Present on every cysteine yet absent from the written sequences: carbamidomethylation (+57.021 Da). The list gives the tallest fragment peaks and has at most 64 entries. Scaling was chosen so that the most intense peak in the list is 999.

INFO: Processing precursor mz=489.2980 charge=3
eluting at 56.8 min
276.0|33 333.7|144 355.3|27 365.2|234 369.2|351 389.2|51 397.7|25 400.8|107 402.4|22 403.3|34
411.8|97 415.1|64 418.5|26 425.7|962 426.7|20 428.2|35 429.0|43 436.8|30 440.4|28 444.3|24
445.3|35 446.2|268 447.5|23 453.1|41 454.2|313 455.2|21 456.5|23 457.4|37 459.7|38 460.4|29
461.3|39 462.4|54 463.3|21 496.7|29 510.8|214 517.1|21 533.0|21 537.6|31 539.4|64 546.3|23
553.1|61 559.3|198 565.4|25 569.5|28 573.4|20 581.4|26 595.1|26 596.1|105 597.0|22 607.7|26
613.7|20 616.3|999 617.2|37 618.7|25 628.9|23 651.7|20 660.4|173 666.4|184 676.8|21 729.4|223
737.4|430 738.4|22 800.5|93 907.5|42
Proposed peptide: RPIEGLALGLGLEK
Confidence: 0.99
Modified residues: none
Molecular formula: C66H116N18O19
Theoretical neutral mass: 1464.8664 Da
Precursor mass error: +3.9 ppm
Share of listed intensity explained: 80%
Backbone bonds with an ion: 9 of 13
Observed mass: 1464.872 Da
Cleavage: one end was not made by the enzyme
Residues whose order the peaks leave open: R1-G5
Peak labels:
276.0|33[y2] 333.7|144[b6²⁺] 355.3|27[?] 365.2|234[y7²⁺] 369.2|351[b7²⁺] 389.2|51[y3] 397.7|25[?] 400.8|107[y8²⁺] 402.4|22[?] 403.3|34[?]
411.8|97[?] 415.1|64[?] 418.5|26[?] 425.7|962[b8²⁺] 426.7|20[?] 428.2|35[y4-H2O] 429.0|43[?] 436.8|30[?] 440.4|28[?] 444.3|24[?]
445.3|35[?] 446.2|268[y4] 447.5|23[?] 453.1|41[?] 454.2|313[b9²⁺] 455.2|21[?] 456.5|23[?] 457.4|37[y9²⁺] 459.7|38[?] 460.4|29[?]
461.3|39[?] 462.4|54[?] 463.3|21[?] 496.7|29[?] 510.8|214[b10²⁺] 517.1|21[?] 533.0|21[?] 537.6|31[?] 539.4|64[?] 546.3|23[?]
553.1|61[?] 559.3|198[y5] 565.4|25[?] 569.5|28[?] 573.4|20[?] 581.4|26[?] 595.1|26[?] 596.1|105[b12²⁺] 597.0|22[?] 607.7|26[?]
613.7|20[?] 616.3|999[y6] 617.2|37[y6+i] 618.7|25[?] 628.9|23[?] 651.7|20[?] 660.4|173[b13²⁺] 666.4|184[b6] 676.8|21[?] 729.4|223[y7]
737.4|430[b7] 738.4|22[b7+i] 800.5|93[y8] 907.5|42[b9]

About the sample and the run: Species in the dataset: Mus musculus and Rattus norvegicus. Conditions of this sample: material: brain membrane fraction; treatment: affinity purification with anti-CAC1E; method: Orbitrap Elite, CID top10. Proteins were cut into peptides with trypsin. Ions fragmented via CID. The fragment scans are low resolution (about ±0.5 m/z).